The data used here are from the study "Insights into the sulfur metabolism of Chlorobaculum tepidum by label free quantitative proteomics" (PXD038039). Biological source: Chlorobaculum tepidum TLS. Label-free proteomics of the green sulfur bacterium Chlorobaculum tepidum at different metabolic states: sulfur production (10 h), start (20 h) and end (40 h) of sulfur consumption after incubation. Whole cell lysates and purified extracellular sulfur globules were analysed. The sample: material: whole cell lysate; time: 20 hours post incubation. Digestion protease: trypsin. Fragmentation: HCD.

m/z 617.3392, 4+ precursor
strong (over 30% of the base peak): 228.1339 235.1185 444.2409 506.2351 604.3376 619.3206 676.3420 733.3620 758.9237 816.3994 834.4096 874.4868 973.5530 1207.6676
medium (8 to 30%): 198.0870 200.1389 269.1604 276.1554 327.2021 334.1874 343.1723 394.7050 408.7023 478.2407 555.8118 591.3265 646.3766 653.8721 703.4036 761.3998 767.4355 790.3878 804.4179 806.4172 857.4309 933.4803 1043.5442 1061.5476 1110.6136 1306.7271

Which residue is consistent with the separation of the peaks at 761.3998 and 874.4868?
The peaks are 113.0870 apart, matching leucine or isoleucine (L/I) with residue mass 113.0841.

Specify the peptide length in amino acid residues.
Number of residues: 22.

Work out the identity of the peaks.
200.14 → int VQ-28
228.13 → int VQ
235.12 → int PH
276.16 → y2
327.20 → int VQV
334.19 → int VPH
343.17 → b3
408.70 → b8-18^2
478.24 → a4
506.24 → b4
555.81 → y9^2
591.33 → a5
604.34 → y10^2
619.32 → b5
646.38 → y5
653.87 → y11^2
676.34 → b6
703.40 → y12^2
733.36 → b7
758.92 → y13-17^2
761.40 → y6
767.44 → y13^2
806.42 → a8
816.40 → b8-18
834.41 → b8
874.49 → y7
933.48 → b9
973.55 → y8
1110.61 → y9
1207.67 → y10
1306.73 → y11

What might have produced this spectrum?
RGEYLGGTVQVVPHVIDEIKEK (0.99)

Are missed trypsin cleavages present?
Yes; the enzyme missed 2, after R1 and K20.

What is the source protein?
CTP synthase (pyrG, P59040), residues 109 to 130.

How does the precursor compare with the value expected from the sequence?
Calculation gives m/z 617.3392, hence an error of -0.1 ppm.